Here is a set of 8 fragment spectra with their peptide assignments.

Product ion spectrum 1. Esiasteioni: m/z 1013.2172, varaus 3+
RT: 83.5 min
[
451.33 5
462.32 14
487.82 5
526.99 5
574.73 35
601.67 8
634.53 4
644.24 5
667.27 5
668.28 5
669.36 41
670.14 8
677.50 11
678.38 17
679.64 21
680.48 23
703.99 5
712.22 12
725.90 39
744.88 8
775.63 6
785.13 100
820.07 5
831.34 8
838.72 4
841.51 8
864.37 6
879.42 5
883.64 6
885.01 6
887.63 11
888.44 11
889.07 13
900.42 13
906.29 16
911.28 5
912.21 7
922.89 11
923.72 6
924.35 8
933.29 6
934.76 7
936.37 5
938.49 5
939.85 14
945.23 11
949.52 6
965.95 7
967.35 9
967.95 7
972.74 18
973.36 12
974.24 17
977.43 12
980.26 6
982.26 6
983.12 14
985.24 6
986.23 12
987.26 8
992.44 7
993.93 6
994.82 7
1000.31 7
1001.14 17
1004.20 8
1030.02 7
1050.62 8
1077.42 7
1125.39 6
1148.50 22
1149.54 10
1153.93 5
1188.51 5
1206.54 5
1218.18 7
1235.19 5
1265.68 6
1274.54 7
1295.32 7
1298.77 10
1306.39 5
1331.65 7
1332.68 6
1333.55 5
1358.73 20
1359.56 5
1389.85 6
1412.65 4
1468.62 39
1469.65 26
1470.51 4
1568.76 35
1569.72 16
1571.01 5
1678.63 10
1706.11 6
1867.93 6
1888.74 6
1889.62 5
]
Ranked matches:
  [TMTpro]-SEFSQVASNTIPLPLPQPNTC[Carbamidomethyl]K[TMTpro] selected as M+1: 0.99
Theoretical neutral mass: 3035.6247 Da; Intensity explained: 44%; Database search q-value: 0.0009; Protein: Fibulin-2 (FBLN2, P98095); Residues whose order the peaks leave open: S1-F3, S4-Q5, V6-A7, S8-T10, P12-L13, P16-Q17, P18-N19, T20-C21
Annotation: y(11)++ at 785.13, b(11)-H2O++ at 725.90, b(11) at 1468.62, y(11) at 1568.76, y(7)++ at 574.73, b(11) M+1 at 1469.65, y(7) at 1148.50, y(9) at 1358.73, b(10)++ at 678.38, y(5)-NH3 at 906.29, y(11) M+1 at 1569.72, y(14)-H2O++ at 939.85, y(5)++ at 462.32, y(3) at 712.22, b(15)++ at 945.23, b(14)++ at 888.44, y(7) M+1 at 1149.54, b(13) at 1678.63, y(12)++ at 841.51, y(15)++ at 992.44, y(17)++ at 1077.42, y(9) M+1 at 1359.56, b(3) at 668.28, y(1) at 451.33

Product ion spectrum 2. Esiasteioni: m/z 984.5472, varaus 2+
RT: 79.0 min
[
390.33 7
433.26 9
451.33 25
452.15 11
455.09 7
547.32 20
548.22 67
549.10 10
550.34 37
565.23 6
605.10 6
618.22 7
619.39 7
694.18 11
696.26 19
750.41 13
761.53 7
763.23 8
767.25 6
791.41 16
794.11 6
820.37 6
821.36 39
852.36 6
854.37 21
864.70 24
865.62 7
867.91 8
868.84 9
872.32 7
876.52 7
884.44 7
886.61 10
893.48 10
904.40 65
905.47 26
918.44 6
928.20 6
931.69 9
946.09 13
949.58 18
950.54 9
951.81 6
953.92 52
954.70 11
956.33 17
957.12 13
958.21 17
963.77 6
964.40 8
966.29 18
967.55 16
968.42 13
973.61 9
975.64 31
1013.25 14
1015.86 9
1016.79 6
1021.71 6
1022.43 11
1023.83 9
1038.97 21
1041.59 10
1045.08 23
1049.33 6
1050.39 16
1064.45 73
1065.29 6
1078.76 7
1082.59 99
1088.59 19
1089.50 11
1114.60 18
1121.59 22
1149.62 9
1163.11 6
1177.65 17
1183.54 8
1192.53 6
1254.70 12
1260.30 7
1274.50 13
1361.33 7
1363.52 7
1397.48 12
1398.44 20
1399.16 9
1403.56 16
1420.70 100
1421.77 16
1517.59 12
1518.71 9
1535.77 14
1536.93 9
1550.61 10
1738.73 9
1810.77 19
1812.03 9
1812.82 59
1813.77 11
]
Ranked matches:
  [TMTpro]-QN[Deamidated]GWLPISAMNK[TMTpro]: 0.95
Theoretical neutral mass: 1967.0796 Da; Intensity explained: 39%; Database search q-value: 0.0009; Protein: NADH dehydrogenase [ubiquinone] flavoprotein 2, mitochondrial (NDUFV2, P19404); Residues whose order the peaks leave open: none
Annotation: y(10) at 1420.70, y(7) at 1064.45, b(2) at 548.22, b(5) at 904.40, precursor-H2O++ at 975.64, b(5) M+1 at 905.47, y(1) at 451.33, y(5) at 854.37, y(2)-H2O at 547.32, y(3) at 696.26, b(7) at 1114.60, y(8) at 1177.65, y(10) M+1 at 1421.77, b(10) at 1403.56, b(4) at 791.41, y(6) at 967.55, y(11) at 1535.77, b(9)-H2O at 1254.70, b(2) M+1 at 549.10, b(1) or y(1)-H2O at 433.26, y(11) M+1 at 1536.93, b(8)-H2O at 1183.54, a(4) at 763.23, a(5) at 876.52, b(3) at 605.10, y(7) M+1 at 1065.29, y(4) at 767.25, y(2) at 565.23

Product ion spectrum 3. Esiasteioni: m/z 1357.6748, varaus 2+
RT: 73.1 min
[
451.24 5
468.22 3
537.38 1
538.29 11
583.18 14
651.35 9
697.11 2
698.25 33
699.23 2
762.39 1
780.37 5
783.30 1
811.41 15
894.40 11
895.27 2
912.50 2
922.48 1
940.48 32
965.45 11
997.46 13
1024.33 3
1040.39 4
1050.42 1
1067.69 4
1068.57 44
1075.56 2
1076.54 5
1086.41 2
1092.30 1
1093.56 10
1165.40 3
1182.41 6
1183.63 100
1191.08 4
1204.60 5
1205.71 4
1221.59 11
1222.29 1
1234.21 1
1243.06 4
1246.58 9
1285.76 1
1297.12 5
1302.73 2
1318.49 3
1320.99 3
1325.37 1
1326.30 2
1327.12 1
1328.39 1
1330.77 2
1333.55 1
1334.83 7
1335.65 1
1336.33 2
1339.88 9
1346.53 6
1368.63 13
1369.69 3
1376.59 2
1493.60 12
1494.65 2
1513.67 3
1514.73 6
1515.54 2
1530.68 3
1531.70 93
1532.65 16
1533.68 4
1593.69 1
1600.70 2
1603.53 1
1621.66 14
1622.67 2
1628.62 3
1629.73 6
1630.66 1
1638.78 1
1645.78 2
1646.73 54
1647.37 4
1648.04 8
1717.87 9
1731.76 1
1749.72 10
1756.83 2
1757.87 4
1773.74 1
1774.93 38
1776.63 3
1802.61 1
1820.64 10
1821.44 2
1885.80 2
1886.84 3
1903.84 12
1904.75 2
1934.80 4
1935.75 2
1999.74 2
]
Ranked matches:
  [TMTpro]-YDDIEGAN[Deamidated]YFQQANELSK[TMTpro]: 0.98
Theoretical neutral mass: 2713.3368 Da; Intensity explained: 84%; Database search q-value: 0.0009; Protein: NADH-ubiquinone oxidoreductase 75 kDa subunit, mitochondrial (NDUFS1, P28331); Residues whose order the peaks leave open: none
Annotation: b(8) at 1183.63, y(10) at 1531.70, y(11) at 1646.73, b(7) at 1068.57, y(13) at 1774.93, b(3) at 698.25, b(5) at 940.48, y(10) M+1 at 1532.65, b(4) at 811.41, b(11) at 1621.66, b(2) at 583.18, b(6) at 997.46, y(9) at 1368.63, y(14) at 1903.84, b(10) at 1493.60, y(2) at 538.29, y(6) at 965.45, y(8) at 1221.59, y(5) at 894.40, b(12) at 1749.72, b(13) at 1820.64, y(7) at 1093.56, y(12) at 1717.87, y(3) at 651.35, y(10)-NH3 at 1514.73, b(9) at 1346.53, y(11)-NH3 at 1629.73, y(8)-NH3 at 1204.60, y(4) at 780.37, y(1) at 451.24, y(7)-NH3 at 1076.54, b(14) at 1934.80, a(7) at 1040.39, y(13)-NH3 at 1757.87, y(8)-NH3 M+1 at 1205.71, b(1) at 468.22, y(10)-H2O at 1513.67, a(9) at 1318.49, b(8)-H2O at 1165.40, y(9) M+1 at 1369.69, y(14)-H2O at 1885.80, y(13)-H2O at 1756.83, b(11) M+1 at 1622.67, b(13) M+1 at 1821.44, b(3) M+1 at 699.23, a(5) at 912.50, y(5) M+1 at 895.27, y(10)-NH3 M+1 at 1515.54, y(14) M+1 at 1904.75, b(10) M+1 at 1494.65, b(14) M+1 at 1935.75, b(12)-H2O at 1731.76, y(11)-NH3 M+1 at 1630.66

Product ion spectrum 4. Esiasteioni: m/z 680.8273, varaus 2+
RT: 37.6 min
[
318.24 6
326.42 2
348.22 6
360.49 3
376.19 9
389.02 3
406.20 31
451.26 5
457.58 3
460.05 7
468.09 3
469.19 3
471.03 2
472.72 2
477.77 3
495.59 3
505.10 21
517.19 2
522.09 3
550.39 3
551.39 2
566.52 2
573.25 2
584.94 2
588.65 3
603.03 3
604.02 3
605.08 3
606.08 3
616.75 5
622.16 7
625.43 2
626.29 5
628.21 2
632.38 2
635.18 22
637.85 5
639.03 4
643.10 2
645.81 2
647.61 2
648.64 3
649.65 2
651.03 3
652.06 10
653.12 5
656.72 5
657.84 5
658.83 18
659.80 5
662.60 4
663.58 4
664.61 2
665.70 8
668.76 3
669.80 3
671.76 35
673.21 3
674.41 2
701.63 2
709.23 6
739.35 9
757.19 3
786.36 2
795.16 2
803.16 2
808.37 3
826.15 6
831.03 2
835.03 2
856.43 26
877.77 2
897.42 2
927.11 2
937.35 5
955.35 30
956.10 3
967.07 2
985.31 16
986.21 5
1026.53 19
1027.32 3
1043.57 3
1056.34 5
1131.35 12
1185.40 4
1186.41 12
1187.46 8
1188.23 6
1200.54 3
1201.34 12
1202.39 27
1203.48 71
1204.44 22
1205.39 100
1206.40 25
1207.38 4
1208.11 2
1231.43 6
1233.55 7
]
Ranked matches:
  [TMTpro]-AEFSSEAC[Carbamidomethyl]R: 0.99
Theoretical neutral mass: 1359.6414 Da; Intensity explained: 31%; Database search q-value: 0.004; Protein: Selenoprotein F (SELENOF, O60613); Residues whose order the peaks leave open: S5-E6
Annotation: precursor-H2O++ at 671.76, y(3) at 406.20, b(6) at 955.35, y(7) at 856.43, b(2) at 505.10, b(7) at 1026.53, y(8) at 985.31, b(8) at 1186.41, b(4) at 739.35, b(1) at 376.19, b(8) M+1 at 1187.46, y(5) at 622.16, a(1) at 348.22, y(6) at 709.23, b(6)-H2O at 937.35, y(8) M+1 at 986.21, b(5)-H2O at 808.37, y(4)-H2O at 517.19

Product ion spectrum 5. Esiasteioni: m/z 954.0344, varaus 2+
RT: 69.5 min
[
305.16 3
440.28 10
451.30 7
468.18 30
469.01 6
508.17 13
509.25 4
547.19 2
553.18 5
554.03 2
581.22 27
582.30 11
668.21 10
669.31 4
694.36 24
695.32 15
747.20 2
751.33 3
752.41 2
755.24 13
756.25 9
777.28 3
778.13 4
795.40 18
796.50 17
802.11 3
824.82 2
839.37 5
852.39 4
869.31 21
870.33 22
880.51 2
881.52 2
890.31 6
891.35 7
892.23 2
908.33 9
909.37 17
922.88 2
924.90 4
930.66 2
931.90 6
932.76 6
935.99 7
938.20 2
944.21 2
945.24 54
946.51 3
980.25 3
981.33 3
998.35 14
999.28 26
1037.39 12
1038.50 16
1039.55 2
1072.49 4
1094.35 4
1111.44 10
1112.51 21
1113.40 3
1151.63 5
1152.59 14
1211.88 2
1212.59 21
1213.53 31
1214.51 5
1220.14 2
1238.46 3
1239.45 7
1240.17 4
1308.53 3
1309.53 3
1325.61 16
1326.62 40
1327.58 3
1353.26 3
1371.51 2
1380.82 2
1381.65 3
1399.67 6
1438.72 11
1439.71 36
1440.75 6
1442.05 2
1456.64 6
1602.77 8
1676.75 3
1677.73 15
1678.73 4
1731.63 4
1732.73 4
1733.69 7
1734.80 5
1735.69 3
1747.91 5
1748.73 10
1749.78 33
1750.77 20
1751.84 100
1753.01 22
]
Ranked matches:
  [TMTpro]-YILTLENSC[Carbamidomethyl]GK[TMTpro] selected as M+1: 0.95
Theoretical neutral mass: 1905.0527 Da; Intensity explained: 30%; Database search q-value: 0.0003; Protein: Titin (TTN, Q8WZ42); Residues whose order the peaks leave open: none
Annotation: b(1) at 468.18, b(2) at 581.22, b(3) at 694.36, y(5) at 869.31, y(8) at 1212.59, b(4) at 795.40, y(9) at 1325.61, y(6) at 998.35, y(2) at 508.17, y(4) at 755.24, b(6) at 1037.39, y(10) at 1438.72, b(2) M+1 at 582.30, a(1) at 440.28, y(7) at 1111.44, y(3) at 668.21, y(1) at 451.30, b(1) M+1 at 469.01, b(7) at 1151.63, a(2) at 553.18, y(5)-NH3 at 852.39, y(2) M+1 at 509.25, y(3) M+1 at 669.31, b(9)-NH3 at 1381.65, y(6)-NH3 at 981.33, y(9)-NH3 at 1308.53, a(5) at 880.51

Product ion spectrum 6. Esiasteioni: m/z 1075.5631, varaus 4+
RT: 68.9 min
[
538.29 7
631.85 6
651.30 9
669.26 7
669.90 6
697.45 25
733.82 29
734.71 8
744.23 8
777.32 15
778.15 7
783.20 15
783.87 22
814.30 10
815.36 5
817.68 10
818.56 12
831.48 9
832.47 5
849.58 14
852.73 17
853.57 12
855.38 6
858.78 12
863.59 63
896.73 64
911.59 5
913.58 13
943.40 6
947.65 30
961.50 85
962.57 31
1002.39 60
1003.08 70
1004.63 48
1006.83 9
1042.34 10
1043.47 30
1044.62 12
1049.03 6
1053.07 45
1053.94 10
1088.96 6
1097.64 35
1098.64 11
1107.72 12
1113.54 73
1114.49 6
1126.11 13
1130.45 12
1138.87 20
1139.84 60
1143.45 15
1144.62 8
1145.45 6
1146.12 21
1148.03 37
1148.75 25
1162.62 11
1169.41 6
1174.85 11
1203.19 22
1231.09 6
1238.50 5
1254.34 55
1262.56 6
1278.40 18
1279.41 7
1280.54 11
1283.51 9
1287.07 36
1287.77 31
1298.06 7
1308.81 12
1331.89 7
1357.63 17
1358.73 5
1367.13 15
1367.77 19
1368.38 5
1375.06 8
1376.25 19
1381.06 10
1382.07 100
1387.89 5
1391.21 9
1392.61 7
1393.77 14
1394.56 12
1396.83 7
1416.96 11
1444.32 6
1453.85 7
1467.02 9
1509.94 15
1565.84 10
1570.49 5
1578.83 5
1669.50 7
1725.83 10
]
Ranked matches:
  [TMTpro]-AFQYVETHGEVC[Carbamidomethyl]PANWTPDSPTIK[TMTpro]PSPAASK[TMTpro] selected as M+1: 0.90
Theoretical neutral mass: 4297.2299 Da; Intensity explained: 53%; Protein: Thioredoxin-dependent peroxide reductase, mitochondrial (PRDX3, P30048); Residues whose order the peaks leave open: A1-Q3, E6-T7, P13-A14, P18-D19, S20-T22, P25-S26, P27-A29
Annotation: y(7) at 961.50, b(24)+++ at 1113.54, y(12)++ at 896.73, b(12)++ at 863.59, b(19)++ at 1254.34, b(15)++ at 1004.63, y(15)++ at 1053.07, b(17)++ at 1148.03, y(19)++ at 1287.07, b(16)++ at 1097.64, y(7) M+1 at 962.57, b(14)++ at 947.65, b(10)++ at 733.82, y(8)++ at 697.45, y(17)++ at 1203.19, y(16)++ at 1146.12, y(19)-H2O++ at 1278.40, y(5) at 777.32, y(23)++ at 1509.94, b(7) at 1143.45, y(20)++ at 1367.13, y(8) at 1393.77, b(5) at 913.58, y(19)+++ at 858.78, y(21)++ at 1416.96, b(26)+++ at 1174.85, b(8) at 1280.54, y(27)+++ at 1162.62, b(11) at 1565.84, b(12) at 1725.83, b(4) at 814.30, b(30)+++ at 1283.51, b(3) at 651.30, b(7) M+1 at 1144.62, y(5) M+1 at 778.15, b(9)++ at 669.26, b(22)++ at 1396.83, y(2) at 538.29, b(24)++ at 1669.50, b(8)-H2O at 1262.56, b(23)-H2O++ at 1444.32, b(4) M+1 at 815.36

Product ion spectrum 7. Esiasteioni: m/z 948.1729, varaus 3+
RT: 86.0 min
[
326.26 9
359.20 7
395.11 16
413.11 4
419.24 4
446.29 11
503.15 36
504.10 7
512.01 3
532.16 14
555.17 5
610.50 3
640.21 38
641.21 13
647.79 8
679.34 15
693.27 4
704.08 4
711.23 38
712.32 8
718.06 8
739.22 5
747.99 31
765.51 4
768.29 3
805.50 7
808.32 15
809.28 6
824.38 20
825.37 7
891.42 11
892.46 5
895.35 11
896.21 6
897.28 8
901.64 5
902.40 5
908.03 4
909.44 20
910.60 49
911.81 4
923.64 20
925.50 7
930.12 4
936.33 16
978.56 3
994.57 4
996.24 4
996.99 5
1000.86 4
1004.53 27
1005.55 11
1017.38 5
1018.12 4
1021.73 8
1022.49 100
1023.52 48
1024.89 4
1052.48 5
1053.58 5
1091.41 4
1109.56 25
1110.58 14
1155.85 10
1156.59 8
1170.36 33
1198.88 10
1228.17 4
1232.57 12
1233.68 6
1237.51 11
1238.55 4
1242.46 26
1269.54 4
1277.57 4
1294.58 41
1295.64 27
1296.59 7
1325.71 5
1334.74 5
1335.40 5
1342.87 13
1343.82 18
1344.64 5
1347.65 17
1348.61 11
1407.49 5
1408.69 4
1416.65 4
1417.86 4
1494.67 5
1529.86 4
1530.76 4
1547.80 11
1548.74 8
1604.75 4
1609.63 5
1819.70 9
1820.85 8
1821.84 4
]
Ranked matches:
  [TMTpro]-NLFETLPLDSIGQGEVLAHGSPSR selected as M+1: 0.99
Theoretical neutral mass: 2840.4993 Da; Intensity explained: 76%; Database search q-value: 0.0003; Protein: Xin actin-binding repeat-containing protein 1 (XIRP1, Q702N8); Residues whose order the peaks leave open: P7-L8, S10-I11, E15-V16, P22-R24
Annotation: b(6) at 1022.49, y(18)++ at 910.60, b(6) M+1 at 1023.52, y(13) at 1294.58, y(6) at 640.21, y(7) at 711.23, y(5) at 503.15, b(19)++ at 1170.36, y(15)++ at 747.99, y(13) M+1 at 1295.64, b(6)-H2O at 1004.53, b(21)++ at 1242.46, y(11) at 1109.56, b(5) at 909.44, y(8) at 824.38, b(9) at 1347.65, b(3) at 679.34, b(4) at 808.32, b(2) at 532.16, y(11) M+1 at 1110.58, y(6) M+1 at 641.21, b(8) at 1232.57, b(9) M+1 at 1348.61, b(6)-H2O M+1 at 1005.55, b(14)++ at 895.35, b(11) at 1547.80, y(12) at 1237.51, y(4) at 446.29, b(5)-H2O at 891.42, y(22)++ at 1155.85, b(20)++ at 1198.88, y(18) at 1819.70, b(11) M+1 at 1548.74, y(18) M+1 at 1820.85, y(13)++ at 647.79, y(7) M+1 at 712.32, y(8) M+1 at 825.37, y(5) M+1 at 504.10, y(3) at 359.20, y(16)++ at 805.50, b(8) M+1 at 1233.68, b(4) M+1 at 809.28, y(10) at 1052.48, y(15) at 1494.67, y(20)++ at 1017.38, y(16) at 1609.63, y(11)++ at 555.17, b(11)-H2O at 1529.86, b(1) at 419.24, b(10)-H2O at 1416.65, y(7)-H2O at 693.27, y(13)-NH3 at 1277.57, y(12) M+1 at 1238.55, b(12) at 1604.75

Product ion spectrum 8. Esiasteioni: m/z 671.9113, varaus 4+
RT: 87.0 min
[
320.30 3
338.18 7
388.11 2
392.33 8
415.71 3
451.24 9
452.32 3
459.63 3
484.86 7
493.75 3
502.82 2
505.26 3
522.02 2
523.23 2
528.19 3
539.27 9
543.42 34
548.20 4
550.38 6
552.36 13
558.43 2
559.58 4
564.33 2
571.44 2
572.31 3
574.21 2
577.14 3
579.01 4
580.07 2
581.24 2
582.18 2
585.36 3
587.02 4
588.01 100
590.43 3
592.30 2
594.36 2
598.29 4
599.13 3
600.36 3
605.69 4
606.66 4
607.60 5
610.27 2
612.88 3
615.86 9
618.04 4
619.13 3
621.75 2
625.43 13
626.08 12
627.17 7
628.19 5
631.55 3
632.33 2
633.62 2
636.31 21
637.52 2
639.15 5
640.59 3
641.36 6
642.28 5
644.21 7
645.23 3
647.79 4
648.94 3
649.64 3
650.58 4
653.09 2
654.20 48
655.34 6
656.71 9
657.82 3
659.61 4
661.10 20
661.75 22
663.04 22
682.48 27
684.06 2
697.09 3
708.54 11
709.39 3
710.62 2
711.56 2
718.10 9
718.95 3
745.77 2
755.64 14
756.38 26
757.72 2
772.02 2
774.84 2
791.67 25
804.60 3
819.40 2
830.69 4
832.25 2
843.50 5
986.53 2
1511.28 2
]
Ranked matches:
  [TMTpro]-TVPEVSSVFIFPPK[TMTpro]PK[TMTpro]: 0.99
Theoretical neutral mass: 2683.6134 Da; Intensity explained: 41%; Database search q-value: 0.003; Residues whose order the peaks leave open: T1-V2, P3-V8, P13-P15
Annotation: y(5)++ at 588.01, b(8)-H2O++ at 543.42, b(10)++ at 682.48, b(11)++ at 756.38, y(8)++ at 791.67, y(6)++ at 661.75, b(8)++ at 552.36, b(9)++ at 626.08, y(1) at 451.24, y(4)++ at 539.27, y(7)++ at 718.10, b(2) at 505.26, y(1) M+1 at 452.32, b(7)-H2O at 986.53

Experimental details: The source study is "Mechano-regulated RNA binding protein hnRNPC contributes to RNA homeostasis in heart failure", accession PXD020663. Sample organism: Homo sapiens. The peptides result from digestion with trypsin. The spectra come from Orbitrap Fusion Lumos, and fragmentation was by CID. Expect fragment mass errors of up to 0.5 m/z.